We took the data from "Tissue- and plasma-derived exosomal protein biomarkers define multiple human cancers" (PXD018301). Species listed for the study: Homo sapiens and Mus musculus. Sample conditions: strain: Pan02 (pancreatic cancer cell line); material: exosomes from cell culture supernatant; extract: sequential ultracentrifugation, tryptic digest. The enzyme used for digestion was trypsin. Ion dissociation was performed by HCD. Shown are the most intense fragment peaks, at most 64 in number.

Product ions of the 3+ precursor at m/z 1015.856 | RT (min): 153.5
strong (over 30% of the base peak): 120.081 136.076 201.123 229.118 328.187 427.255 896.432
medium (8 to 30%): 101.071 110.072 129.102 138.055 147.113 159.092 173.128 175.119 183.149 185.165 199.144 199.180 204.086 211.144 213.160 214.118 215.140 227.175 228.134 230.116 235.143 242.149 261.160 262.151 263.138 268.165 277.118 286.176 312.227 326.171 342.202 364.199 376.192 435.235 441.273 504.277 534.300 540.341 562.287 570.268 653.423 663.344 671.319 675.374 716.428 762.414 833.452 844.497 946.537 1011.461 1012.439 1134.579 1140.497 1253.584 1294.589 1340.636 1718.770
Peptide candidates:
1) DLVVLLFETALLSSGFSLEDPQTH(+57.02)SNR - 90%
Monoisotopic mass: 3044.5455 Da
Backbone bonds with an ion: 14 of 26
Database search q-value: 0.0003
Observed mass: 3044.546 Da
Order not fixed by the main ion series: D1-L2, F7-L12, S13-S17, P21-Q22, S25-N26
Marked peaks: y7+ at 896.432, b3+ at 328.187, b2+ at 229.118, F immonium at 120.081, a2+ at 201.123, b4+ at 427.255, b5+ at 540.341, y1+ at 175.119, int LV at 213.160, y3+ at 376.192, H immonium at 110.072, int LV-CO at 185.165, int LL-CO at 199.180, y8+ at 1011.461, y4+ at 570.268, int LL at 227.175, Q immonium at 101.071, int VV at 199.144, y15+ at 1718.770, b6+ at 653.423, y5+ at 671.319, y10+ at 1253.584, int LVV at 312.227, int LF at 261.160, int TAL at 286.176, int FE at 277.118, y9+ at 1140.497, int TAL-H2O at 268.165